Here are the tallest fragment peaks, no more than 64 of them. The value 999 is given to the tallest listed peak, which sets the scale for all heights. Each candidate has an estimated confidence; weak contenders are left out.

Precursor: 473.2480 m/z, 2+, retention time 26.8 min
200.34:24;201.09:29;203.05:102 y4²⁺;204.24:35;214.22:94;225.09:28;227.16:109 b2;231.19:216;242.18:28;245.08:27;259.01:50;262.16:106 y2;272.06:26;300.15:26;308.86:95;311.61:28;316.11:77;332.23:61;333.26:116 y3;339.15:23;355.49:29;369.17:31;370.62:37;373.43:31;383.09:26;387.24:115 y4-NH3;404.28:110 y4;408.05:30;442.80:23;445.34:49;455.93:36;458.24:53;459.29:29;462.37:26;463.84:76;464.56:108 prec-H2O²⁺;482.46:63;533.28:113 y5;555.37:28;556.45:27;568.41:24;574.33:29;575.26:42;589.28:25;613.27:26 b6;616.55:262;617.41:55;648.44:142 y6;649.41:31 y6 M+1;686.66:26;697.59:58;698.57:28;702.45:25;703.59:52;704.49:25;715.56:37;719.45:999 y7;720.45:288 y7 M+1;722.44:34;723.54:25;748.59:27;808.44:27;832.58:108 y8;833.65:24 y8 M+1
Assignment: LIADEAADK, probability 0.99
Modifications: none | Chemical formula: C40H68N10O16 | Calculated monoisotopic mass: 944.4815 Da | Precursor error: -0.0 ppm | Intensity explained: 52% | Bonds covered: 7 of 8 | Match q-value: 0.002

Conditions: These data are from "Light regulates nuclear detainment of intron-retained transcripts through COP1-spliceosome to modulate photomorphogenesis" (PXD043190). The sample comes from Arabidopsis thaliana. Conditions of this sample: genotype: DCS4 overexpression (Flag tag); treatment: immunoprecipitation bait DCS4 (Flag tag). Proteins were cut into peptides with trypsin. Spectra were acquired by HCD fragmentation; the instrument was Orbitrap Fusion. The fragment scans are low resolution (about ±0.5 m/z).